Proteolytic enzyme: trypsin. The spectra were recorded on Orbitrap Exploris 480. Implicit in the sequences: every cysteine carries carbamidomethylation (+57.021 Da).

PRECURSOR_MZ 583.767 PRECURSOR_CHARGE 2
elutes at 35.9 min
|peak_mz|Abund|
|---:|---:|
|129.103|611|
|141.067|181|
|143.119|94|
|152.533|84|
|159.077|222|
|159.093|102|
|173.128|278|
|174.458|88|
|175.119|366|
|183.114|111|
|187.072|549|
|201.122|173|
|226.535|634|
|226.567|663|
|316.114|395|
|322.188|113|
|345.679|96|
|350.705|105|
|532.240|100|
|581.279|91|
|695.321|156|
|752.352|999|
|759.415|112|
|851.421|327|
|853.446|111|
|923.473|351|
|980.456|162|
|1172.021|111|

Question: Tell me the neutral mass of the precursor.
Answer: The m/z less the proton mass (1.00728), all multiplied by 2, is 1165.519 Da.

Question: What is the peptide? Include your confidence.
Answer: ADEVGNCVFR
Confidence in the match: 99%

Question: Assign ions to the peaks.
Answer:
a2: 159.077
y1: 175.119
b2: 187.072
b3: 316.114
y2: 322.188
y6: 752.352
y7: 851.421
y8: 980.456

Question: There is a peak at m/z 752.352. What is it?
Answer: m/z 752.352 is labelled y6, which refers to the last 6 residues (GNCVFR), charge 1+.

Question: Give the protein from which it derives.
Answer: Succinyl-CoA:3-ketoacid-coenzyme A transferase (FOMPIDRAFT_158855, S8ELX1, Fomitopsis schrenkii), residues 235 to 244.

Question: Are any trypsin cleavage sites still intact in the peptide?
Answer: Missed sites: 0.

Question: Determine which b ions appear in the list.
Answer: b2 and b3.